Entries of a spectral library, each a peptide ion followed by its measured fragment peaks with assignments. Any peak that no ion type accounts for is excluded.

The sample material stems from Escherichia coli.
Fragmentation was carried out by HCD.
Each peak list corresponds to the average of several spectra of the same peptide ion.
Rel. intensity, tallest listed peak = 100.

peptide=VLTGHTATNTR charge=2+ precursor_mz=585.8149
(86.097,82) = immonium L/I
(110.072,86) = immonium H
(175.119,21) = y1
(185.165,100) = a2
(213.160,56) = b2
(400.703,11) = y7++
(470.732,10) = y9-H2O++
(479.739,17) = y9++
(491.257,16) = y4
(562.293,39) = y5
(663.341,89) = y6
(800.398,19) = y7
(857.422,33) = y8
(958.469,47) = y9
Est. probability: 99%

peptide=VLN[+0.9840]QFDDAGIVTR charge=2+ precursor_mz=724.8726
(101.071,8) = immonium Q
(120.081,19) = immonium F
(129.066,10) = int(AG)
(143.118,22) = int(GI-CO)
(171.113,13) = int(GI)
(173.128,4) = int(VT-CO)
(175.119,34) = y1
(183.112,4) = int(VT-H2O)
(185.165,87) = a2
(201.123,7) = int(VT)
(213.160,37) = b2
(229.118,6) = int(LN[+0.9840])
(276.166,15) = y2
(328.187,7) = b3
(375.235,24) = y3
(456.246,6) = b4
(488.319,5) = y4
(545.341,26) = y5
(552.277,9) = y10-H2O++
(616.378,40) = y6
(675.338,14) = y12++
(731.404,32) = y7
(846.430,53) = y8
(993.499,100) = y9
(1104.534,9) = y10-NH3
(1121.557,14) = y10
(1218.577,4) = y11-H2O
(1219.566,8) = y11-NH3
(1236.586,67) = y11
Est. probability: 99%

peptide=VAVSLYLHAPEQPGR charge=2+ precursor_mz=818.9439
(136.076,90) = immonium Y
(143.117,13) = a2
(171.113,42) = b2
(173.128,16) = int(SL-CO)
(175.119,100) = y1
(201.123,13) = int(SL)
(227.102,12) = int(PE)
(240.097,13) = int(EQ-H2O)
(258.108,15) = int(EQ)
(258.143,12) = int(AVS)
(270.181,12) = b3
(329.191,29) = y3
(339.202,20) = b4-H2O
(357.214,18) = b4
(446.221,16) = y8++
(452.286,13) = b5-H2O
(457.248,20) = y4
(470.295,18) = b5
(584.297,17) = y10++
(633.354,13) = b6
(640.837,13) = y11++
(683.347,95) = y6
(754.385,75) = y7
(769.402,12) = y14++
(809.927,32) = precursor-H2O++
(883.486,12) = b8
(891.443,92) = y8
(954.532,23) = b9
(1004.525,41) = y9
(1167.589,35) = y10
(1367.686,15) = y12
(1368.688,16) = y12 13C
Est. probability: 99%

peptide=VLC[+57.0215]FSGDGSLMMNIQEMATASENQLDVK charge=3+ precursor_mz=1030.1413
(213.160,15) = b2
(228.134,10) = int(NI)
(230.114,8) = int(QE-CO)
(243.110,8) = int(NQ)
(246.091,15) = int(MN)
(246.181,27) = y2
(258.109,32) = int(QE)
(280.112,10) = int(C[+57.0215]F-CO)
(308.107,7) = int(C[+57.0215]F)
(361.208,29) = y3
(371.193,10) = int(IQE)
(373.191,38) = b3
(377.131,12) = int(MMN)
(471.221,7) = int(NQLD)
(474.293,18) = y4
(520.258,8) = b4
(602.353,9) = y5
(607.293,7) = b5
(716.396,31) = y6
(779.335,11) = b7
(845.439,29) = y7
(905.378,13) = b9-H2O
(914.466,9) = y8-H2O
(915.456,7) = y8-H2O 13C
(923.391,13) = b9
(932.469,100) = y8
(1003.506,68) = y9
(1018.465,23) = b10-H2O
(1036.476,23) = b10
(1104.554,85) = y10
(1149.513,13) = b11-H2O
(1157.587,12) = y11-H2O
(1167.515,28) = b11
(1175.594,62) = y11
(1288.628,8) = y12-H2O
(1289.628,8) = y12-H2O 13C
(1298.557,13) = b12
(1306.632,37) = y12
(1412.595,20) = b13
(1417.662,12) = y13-H2O
(1435.675,31) = y13
(1525.688,21) = b14
(1545.726,7) = y14-H2O
(1546.710,17) = y14-NH3
(1563.734,18) = y14
Est. probability: 99%